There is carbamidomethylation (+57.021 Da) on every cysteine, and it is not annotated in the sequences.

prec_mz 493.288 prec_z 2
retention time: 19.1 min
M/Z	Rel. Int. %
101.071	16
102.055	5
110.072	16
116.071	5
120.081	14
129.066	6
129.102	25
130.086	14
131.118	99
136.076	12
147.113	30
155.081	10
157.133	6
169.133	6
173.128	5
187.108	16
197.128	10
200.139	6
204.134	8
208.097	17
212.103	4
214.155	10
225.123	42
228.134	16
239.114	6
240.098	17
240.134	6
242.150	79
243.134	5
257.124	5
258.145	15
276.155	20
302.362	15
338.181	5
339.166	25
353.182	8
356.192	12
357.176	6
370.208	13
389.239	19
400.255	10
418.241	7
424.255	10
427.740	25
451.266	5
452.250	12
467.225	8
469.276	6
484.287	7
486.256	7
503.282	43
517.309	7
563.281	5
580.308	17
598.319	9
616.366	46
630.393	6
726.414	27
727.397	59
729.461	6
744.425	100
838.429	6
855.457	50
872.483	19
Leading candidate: LQQLNLEK
Probability correct: 99%
Competing matches: none found
Molecular formula: C43H76N12O14
Calculated monoisotopic mass: 984.5604 Da
Cleavages seen: 7 of 7
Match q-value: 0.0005
Peak identities: 744.43 = y6, 242.15 = b2, 727.40 = y6-NH3, 855.46 = y7-NH3, 616.37 = y5, 503.28 = y4, 225.12 = b2-NH3, 147.11 = y1, 726.41 = y6-H2O, 427.74 = y7-H2O^2, 129.10 = y1-H2O, 339.17 = internal-NLE-H2O, 276.16 = y2, 389.24 = y3, 872.48 = y7, 580.31 = b5-NH3, 228.13 = internal-LN, 101.07 = Imm-Q, 258.15 = y2-H2O, 130.09 = y1-NH3, 370.21 = b3, 356.19 = internal-QLN, 214.16 = a2, 353.18 = b3-NH3, 486.26 = y4-NH3, 469.28 = internal-QLNL, 357.18 = internal-NLE, 200.14 = internal-LN-CO, 257.12 = internal-QQ, 102.06 = Imm-E, 243.13 = internal-LE

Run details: The sample originates from Legionella pneumophila. Enzymatic digestion was performed using trypsin. The mass spectrometer used was Q Exactive, with HCD as the fragmentation method.